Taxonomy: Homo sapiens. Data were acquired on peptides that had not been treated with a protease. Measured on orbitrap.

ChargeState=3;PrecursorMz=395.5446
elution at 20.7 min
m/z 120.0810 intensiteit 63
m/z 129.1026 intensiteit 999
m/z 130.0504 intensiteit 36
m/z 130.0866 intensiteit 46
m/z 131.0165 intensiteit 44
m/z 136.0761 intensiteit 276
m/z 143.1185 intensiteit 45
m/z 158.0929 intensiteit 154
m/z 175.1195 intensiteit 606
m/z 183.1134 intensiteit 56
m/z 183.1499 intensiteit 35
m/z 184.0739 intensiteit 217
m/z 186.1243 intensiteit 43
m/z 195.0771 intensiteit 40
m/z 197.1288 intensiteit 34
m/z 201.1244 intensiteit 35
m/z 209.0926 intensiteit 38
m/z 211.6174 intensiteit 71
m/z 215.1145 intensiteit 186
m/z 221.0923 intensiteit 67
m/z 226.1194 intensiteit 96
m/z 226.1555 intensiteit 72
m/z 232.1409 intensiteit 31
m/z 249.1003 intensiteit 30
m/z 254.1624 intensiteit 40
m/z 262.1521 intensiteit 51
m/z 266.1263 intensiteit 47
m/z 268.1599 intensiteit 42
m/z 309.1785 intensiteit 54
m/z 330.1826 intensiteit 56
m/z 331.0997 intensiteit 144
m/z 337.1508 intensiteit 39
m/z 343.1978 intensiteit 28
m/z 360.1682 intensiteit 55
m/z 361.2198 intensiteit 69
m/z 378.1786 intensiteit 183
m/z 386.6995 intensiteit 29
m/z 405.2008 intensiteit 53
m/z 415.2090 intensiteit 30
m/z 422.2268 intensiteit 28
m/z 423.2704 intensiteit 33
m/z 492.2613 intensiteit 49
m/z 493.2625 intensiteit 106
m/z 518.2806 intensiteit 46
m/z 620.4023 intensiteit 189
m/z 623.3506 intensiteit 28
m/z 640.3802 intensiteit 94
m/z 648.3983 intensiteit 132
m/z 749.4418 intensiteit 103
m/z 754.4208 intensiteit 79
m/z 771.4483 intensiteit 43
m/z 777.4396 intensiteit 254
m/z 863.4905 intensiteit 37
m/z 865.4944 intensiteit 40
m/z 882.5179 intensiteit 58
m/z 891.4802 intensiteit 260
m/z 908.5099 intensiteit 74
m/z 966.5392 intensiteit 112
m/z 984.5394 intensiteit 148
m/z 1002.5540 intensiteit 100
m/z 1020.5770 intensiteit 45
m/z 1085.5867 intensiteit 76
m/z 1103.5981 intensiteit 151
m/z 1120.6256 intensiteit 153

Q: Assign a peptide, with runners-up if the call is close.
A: HQRLLENKM[Oxidation] (secure)

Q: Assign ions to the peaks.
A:
266.13	b(2)
422.23	b(3)
211.62	b(3)²⁺
268.16	b(4)²⁺
648.40	b(5)
777.44	b(6)
891.48	b(7)
249.10	b(2)-NH3
405.20	b(3)-NH3
518.28	b(4)-NH3
1002.55	b(8)-NH3
620.40	a(5)
749.44	a(6)
863.49	a(7)

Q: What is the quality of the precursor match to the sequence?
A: The calculated m/z equals 395.5450; accordingly, the error equals -1.0 ppm.